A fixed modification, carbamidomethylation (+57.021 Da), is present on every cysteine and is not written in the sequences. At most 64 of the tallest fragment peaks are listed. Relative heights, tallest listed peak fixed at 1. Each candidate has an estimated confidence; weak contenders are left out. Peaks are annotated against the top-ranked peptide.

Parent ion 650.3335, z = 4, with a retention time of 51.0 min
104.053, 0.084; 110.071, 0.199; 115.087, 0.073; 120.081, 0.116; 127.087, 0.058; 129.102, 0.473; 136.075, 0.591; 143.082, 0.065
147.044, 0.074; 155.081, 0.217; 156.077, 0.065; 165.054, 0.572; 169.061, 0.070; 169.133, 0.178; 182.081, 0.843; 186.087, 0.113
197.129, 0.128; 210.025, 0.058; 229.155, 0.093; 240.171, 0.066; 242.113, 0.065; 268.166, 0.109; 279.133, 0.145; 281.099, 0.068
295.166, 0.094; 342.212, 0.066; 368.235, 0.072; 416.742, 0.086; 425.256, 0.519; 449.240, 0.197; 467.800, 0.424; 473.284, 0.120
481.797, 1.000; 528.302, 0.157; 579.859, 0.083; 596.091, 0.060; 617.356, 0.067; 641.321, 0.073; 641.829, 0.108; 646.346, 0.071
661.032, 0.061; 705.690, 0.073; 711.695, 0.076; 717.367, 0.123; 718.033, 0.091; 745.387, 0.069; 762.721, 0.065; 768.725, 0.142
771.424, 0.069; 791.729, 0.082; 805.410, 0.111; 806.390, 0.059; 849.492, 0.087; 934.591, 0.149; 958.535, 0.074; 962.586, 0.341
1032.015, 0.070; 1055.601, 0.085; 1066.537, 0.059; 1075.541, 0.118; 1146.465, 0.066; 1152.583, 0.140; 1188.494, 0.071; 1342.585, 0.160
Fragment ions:
182.08 y1
295.17 y2
449.24 y4
368.24 b6^2
425.26 b7^2
962.59 b8
481.80 b8^2
579.86 b10^2
1032.02 b18^2
1075.54 b19^2
717.37 b19^3
1152.58 b21^2
768.73 b21^3
416.74 b7-NH3^2
473.28 b8-NH3^2
1066.54 b19-H2O^2
934.59 a8
127.09 internal PG-CO
155.08 internal PG
169.13 internal PV-CO
197.13 internal PV
242.11 internal SPG
268.17 internal PGL
110.07 immonium H
136.08 immonium Y
Possible peptides:
1. KLRTVHNIPVTSNKDDDESPGLY (prob. 0.90)
Chemical formula: C112H180N32O39
Monoisotopic mass: 2597.3085 Da
Protein match: Active breakpoint cluster region-related protein (ABR, Q12979)
Residues: 481-503
Neutral mass: 2597.305 Da
Residues whose order the peaks leave open: K1-H6, P9-V10, T11-E18, P20-G21

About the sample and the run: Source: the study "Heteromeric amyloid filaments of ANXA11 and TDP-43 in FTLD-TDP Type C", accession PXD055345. Species sampled: Homo sapiens. The sample: material: prefrontal cortex, sarkosyl-insoluble filament extract; clinical group: FTLD-TDP type C; extract: sarkosyl-insoluble, chymotrypsin digest; fraction: 4. Protease: chymotrypsin. Acquisition details: instrument Q Exactive Plus, fragmentation HCD.